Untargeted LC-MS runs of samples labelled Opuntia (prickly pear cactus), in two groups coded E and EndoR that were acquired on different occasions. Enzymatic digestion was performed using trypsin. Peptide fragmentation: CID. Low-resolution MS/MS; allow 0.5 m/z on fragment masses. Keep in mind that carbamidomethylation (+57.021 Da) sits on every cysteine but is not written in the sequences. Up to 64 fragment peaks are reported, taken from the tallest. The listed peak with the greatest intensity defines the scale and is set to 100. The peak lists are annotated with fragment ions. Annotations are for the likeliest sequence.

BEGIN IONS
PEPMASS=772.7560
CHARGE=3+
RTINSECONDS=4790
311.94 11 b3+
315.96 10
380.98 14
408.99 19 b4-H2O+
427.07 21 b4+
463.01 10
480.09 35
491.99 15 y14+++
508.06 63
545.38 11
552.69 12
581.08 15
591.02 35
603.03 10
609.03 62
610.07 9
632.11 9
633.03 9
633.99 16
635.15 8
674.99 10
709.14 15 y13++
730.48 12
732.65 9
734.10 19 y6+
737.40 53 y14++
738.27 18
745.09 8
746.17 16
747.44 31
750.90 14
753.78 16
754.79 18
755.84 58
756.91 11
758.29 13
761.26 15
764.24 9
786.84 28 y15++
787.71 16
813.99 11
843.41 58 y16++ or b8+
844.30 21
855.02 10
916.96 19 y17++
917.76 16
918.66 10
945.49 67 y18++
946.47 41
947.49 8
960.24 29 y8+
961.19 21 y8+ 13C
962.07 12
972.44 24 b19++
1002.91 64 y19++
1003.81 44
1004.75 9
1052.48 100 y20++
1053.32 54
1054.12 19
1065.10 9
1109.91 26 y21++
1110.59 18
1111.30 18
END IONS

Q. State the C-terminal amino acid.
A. The residue is lysine (K).

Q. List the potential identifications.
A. PDVDGFLVGGASLKPEFVDIIK
Confidence: firm
Other possibilities: none close

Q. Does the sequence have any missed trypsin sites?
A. None were missed.

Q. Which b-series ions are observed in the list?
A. b3, b4 and b19.